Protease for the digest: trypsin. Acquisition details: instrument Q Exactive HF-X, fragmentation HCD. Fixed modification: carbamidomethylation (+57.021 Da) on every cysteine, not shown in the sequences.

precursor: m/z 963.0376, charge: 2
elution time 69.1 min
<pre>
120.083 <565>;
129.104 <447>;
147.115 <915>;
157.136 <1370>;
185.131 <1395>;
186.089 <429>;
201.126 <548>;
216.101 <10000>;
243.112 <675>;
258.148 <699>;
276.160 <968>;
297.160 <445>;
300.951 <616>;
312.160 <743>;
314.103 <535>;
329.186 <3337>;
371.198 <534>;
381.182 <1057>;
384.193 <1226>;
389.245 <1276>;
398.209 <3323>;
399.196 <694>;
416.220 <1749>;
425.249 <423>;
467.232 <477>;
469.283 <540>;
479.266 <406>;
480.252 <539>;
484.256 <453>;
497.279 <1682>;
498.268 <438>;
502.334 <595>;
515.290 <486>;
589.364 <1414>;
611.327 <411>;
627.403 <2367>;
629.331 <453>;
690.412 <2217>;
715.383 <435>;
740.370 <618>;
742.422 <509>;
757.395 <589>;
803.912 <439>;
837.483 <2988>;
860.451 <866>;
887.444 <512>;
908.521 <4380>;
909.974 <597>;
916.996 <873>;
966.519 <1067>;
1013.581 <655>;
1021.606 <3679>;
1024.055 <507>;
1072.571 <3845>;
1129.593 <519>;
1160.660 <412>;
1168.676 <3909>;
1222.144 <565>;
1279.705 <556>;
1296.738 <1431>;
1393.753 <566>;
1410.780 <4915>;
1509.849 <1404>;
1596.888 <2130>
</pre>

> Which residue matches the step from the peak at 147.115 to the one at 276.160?
Taking the difference yields 129.045, in agreement with glutamate (E), residue mass 129.043.

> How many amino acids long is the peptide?
17 residues in total.

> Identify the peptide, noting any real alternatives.
TNLSVNQFLAFTSLLEK (firm, 99%)

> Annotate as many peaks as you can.
120.083 -> immonium F, 129.104 -> y1-18, 147.115 -> y1, 157.136 -> internal LA-28, 185.131 -> internal LA, 201.126 -> internal LS, 216.101 -> b2, 243.112 -> internal NQ, 258.148 -> y2-18, 276.160 -> y2, 312.160 -> b3-17, 329.186 -> b3, 389.245 -> y3, 398.209 -> b4-18, 399.196 -> b4-17, 416.220 -> b4, 497.279 -> b5-18, 502.334 -> y4, 515.290 -> b5, 589.364 -> y5, 611.327 -> b6-18, 629.331 -> b6, 690.412 -> y6, 740.370 -> b7-17, 757.395 -> b7, 837.483 -> y7, 887.444 -> b8-17, 908.521 -> y8, 1021.606 -> y9, 1168.676 -> y10, 1279.705 -> y11-17, 1296.738 -> y11, 1393.753 -> y12-17, 1410.780 -> y12, 1509.849 -> y13, 1596.888 -> y14